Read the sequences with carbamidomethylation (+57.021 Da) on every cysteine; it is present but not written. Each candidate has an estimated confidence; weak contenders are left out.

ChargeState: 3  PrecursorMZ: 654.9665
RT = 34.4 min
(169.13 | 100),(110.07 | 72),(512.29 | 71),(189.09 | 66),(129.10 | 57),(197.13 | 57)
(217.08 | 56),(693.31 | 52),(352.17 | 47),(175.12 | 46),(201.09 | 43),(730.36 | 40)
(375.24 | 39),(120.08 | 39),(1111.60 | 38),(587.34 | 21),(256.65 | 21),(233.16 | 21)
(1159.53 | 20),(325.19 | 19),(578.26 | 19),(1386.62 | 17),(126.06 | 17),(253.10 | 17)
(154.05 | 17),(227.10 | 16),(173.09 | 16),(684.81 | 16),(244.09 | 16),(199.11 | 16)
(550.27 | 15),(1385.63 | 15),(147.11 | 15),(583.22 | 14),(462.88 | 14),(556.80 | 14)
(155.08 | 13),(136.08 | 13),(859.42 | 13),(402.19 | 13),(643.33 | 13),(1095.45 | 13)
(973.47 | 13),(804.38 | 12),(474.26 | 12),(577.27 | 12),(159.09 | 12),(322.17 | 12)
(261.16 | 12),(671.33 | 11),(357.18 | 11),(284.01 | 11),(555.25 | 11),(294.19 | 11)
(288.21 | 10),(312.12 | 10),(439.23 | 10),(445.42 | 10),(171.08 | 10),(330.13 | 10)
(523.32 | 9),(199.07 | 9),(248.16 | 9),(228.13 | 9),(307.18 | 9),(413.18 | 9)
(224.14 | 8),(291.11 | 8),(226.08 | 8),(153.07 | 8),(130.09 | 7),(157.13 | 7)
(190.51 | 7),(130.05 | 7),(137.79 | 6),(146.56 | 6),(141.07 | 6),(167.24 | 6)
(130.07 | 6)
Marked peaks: 110.07 immonium H, 512.29 y4, 197.13 a2, 693.31 y11++, 175.12 y1, 730.36 y6, 375.24 y3, 256.65 y4++, 1159.53 y9, 578.26 b5, 1386.62 y11 13C, 684.81 y11-NH3++, 550.27 a5, 1385.63 y11, 859.42 y7, 643.33 y5, 973.47 y8, 159.09 immonium W, 322.17 y5++, 357.18 y6-NH3++, 288.21 y2, 413.18 internal-PEW
Peptide call: [Gln->pyro-Glu]-QLSEHPEWNESMHSLR
Posterior probability: 90%
Formula: C84H123N25O28S; Calculated mass: 1961.8690 Da; Explained intensity: 37%; Bonds covered: 10 of 15; Species: Homo sapiens; Neutral mass: 1961.878 Da; Order not fixed by the main ion series: Q1-H5, P6-E7

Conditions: This one is from Homo sapiens. Spectra were acquired by HCD fragmentation.